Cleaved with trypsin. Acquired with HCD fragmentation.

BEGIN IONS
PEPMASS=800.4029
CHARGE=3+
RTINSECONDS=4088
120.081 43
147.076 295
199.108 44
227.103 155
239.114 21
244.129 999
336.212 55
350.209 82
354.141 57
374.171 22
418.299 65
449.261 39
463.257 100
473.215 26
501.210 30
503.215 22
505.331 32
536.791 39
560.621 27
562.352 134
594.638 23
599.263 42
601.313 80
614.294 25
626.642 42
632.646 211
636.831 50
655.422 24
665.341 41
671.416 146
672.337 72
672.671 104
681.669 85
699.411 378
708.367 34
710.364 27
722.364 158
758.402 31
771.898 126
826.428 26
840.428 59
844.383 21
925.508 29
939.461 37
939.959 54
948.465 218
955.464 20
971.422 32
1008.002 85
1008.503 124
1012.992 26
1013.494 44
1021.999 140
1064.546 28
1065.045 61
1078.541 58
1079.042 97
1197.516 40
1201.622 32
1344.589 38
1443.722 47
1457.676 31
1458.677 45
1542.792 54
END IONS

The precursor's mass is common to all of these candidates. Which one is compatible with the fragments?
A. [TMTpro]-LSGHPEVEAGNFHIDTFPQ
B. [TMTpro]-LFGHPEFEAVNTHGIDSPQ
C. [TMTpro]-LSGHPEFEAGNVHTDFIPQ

The answer is [TMTpro]-LSGHPEFEAGNVHTDFIPQ, option C.

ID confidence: near certain
Assigned peaks: 147.076 (y1), 244.129 (y2), 418.299 (b1), 505.331 (b2), 562.352 (b3), 699.411 (b4), 350.209 (b4++), 925.508 (b6), 463.257 (b6++), 536.791 (b7++), 1201.622 (b8), 601.313 (b8++), 636.831 (b9++), 665.341 (b10++), 1443.722 (b11), 722.364 (b11++), 1542.792 (b12), 771.898 (b12++), 840.428 (b13++), 948.465 (b15++), 1021.999 (b16++), 1078.541 (b17++), 227.103 (y2-NH3), 939.461 (y8-NH3), 1457.676 (y13-NH3), 939.959 (b15-NH3++), 1012.992 (b16-H2O++), 1013.494 (b16-NH3++), 671.416 (a4), 239.114 (int. HT), 354.141 (int. HTD), 374.171 (int. PEF), 501.210 (int. HTDF), 503.215 (int. PEFE), 120.081 (imm. F), 1079.042 (b17++ isotope), 1458.677 (y13-NH3 isotope)